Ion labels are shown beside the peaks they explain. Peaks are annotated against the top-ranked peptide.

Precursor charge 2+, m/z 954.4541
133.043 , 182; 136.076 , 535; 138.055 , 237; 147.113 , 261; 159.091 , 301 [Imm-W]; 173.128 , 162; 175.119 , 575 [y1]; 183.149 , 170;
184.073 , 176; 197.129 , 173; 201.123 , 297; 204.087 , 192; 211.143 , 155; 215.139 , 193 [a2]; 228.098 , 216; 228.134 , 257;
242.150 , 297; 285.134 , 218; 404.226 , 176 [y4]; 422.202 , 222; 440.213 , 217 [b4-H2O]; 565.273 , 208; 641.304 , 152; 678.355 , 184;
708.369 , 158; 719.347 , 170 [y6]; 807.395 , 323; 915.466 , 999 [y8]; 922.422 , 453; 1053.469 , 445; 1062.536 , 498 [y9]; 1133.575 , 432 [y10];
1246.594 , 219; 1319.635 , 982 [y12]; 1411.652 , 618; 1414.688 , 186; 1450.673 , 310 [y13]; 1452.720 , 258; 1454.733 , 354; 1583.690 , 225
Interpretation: ELNTMGEAFPVWEAASR (99%)
Elemental formula: C84H126N22O27S | Calculated mass: 1906.8883 Da | Error: +2.8 ppm | Intensity explained: 39% | Bond coverage: 8 of 16 | Precursor neutral mass: 1906.894 Da

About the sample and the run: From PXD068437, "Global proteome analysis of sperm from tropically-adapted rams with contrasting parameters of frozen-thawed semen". The sample derives from Ovis aries. Cleavage enzyme: trypsin. Instrument: Q Exactive Plus.